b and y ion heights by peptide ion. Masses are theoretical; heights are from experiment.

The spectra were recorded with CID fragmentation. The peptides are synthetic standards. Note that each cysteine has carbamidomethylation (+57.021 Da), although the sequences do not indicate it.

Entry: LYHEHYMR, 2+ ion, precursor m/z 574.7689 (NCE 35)
175.119 1 [y1]
272.132 2 [b4^2]
277.155 3 [b2]
303.644 2 [y4^2]
306.159 2 [y2]
368.166 2 [y5^2]
414.214 12 [b3]
422.193 1 [b6^2]
436.695 100 [y6^2]
469.223 10 [y3]
487.713 3 [b7^2]
518.227 20 [y7^2]
543.256 32 [b4]
606.282 21 [y4]
680.315 4 [b5]
735.324 34 [y5]
843.378 5 [b6]
872.383 14 [y6]
974.419 6 [b7]

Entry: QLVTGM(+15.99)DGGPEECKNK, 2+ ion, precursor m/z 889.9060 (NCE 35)
341.218 6 [b3]
389.251 6 [y3]
442.266 3 [b4]
509.735 3 [y9^2]
549.281 21 [y4]
646.323 3 [b6]
669.277 9 [y12^2]
678.324 18 [y5]
719.800 38 [y13^2]
759.832 3 [b14^2]
761.350 41 [b7]
769.335 35 [y14^2]
807.367 9 [y6]
816.853 15 [b15^2]
825.877 24 [y15^2]
875.393 6 [b9]
904.419 12 [y7]
961.441 6 [y8]
1018.462 100 [y9]
1101.488 9 [b11]
1133.489 15 [y10]
1230.531 9 [b12]
1337.546 12 [y12]
1438.594 15 [y13]

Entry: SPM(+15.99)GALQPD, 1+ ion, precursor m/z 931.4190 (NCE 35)
359.156 2 [y3]
389.149 1 [b4]
460.186 5 [b5]
573.270 15 [b6]
600.299 2 [y6]
701.329 100 [b7]
747.334 4 [y7]
798.381 1 [b8]

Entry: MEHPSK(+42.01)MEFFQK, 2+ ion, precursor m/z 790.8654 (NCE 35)
261.090 1 [b2]
275.171 2 [y2]
376.673 1 [b6^2]
398.149 23 [b3]
415.199 3 [y6^2]
422.240 3 [y3]
500.252 1 [y7^2]
506.715 2 [b8^2]
543.768 2 [y8^2]
569.308 14 [y4]
580.249 2 [b9^2]
582.234 2 [b5]
592.294 12 [y9^2]
653.783 3 [b10^2]
660.824 66 [y10^2]
698.351 6 [y5]
717.813 4 [b11^2]
725.345 5 [y11^2]
752.340 11 [b6]
829.391 7 [y6]
883.380 5 [b7]
999.497 4 [y7]
1012.423 12 [b8]
1086.529 14 [y8]
1159.491 9 [b9]
1183.582 100 [y9]
1306.559 10 [b10]
1320.641 4 [y10]
1434.618 8 [b11]

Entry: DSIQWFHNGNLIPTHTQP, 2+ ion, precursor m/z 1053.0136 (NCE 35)
482.236 3 [y4]
583.283 2 [y5]
630.288 2 [b5]
680.336 52 [y6]
777.357 3 [b6]
793.420 8 [y7]
831.413 4 [y14^2]
880.929 5 [b15^2]
895.442 4 [y15^2]
914.416 9 [b7]
931.453 8 [b16^2]
951.984 2 [y16^2]
995.500 100 [y17^2]
1020.547 3 [y9]
1028.458 6 [b8]
1077.569 4 [y10]
1191.612 5 [y11]
1199.523 3 [b10]
1312.607 13 [b11]
1328.671 8 [y12]
1425.691 88 [b12]
1475.739 6 [y13]
1623.791 1 [b14]
1661.818 2 [y14]
1760.850 2 [b15]

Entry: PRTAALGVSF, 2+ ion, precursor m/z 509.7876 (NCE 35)
166.086 33 [y1]
249.145 3 [b5^2]
253.118 73 [y2]
254.161 9 [b2]
334.198 5 [b7^2]
352.187 3 [y3]
355.209 3 [b3]
383.732 21 [b8^2]
409.208 11 [y4]
426.246 40 [b4]
427.248 96 [b9^2]
461.261 2 [y9^2]
497.283 13 [b5]
522.292 4 [y5]
593.329 3 [y6]
610.367 24 [b6]
664.366 3 [y7]
667.389 17 [b7]
765.414 4 [y8]
766.457 100 [b8]
853.489 23 [b9]

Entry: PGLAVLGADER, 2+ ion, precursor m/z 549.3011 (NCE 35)
175.119 7 [y1]
268.166 20 [b3]
304.162 100 [y2]
339.203 32 [b4]
419.188 6 [y3]
438.271 56 [b5]
490.226 10 [y4]
608.377 5 [b7]
660.331 89 [y6]
679.414 5 [b8]
759.400 40 [y7]
794.441 60 [b9]
830.437 28 [y8]
923.483 2 [b10]
943.521 8 [y9]
1000.542 6 [y10]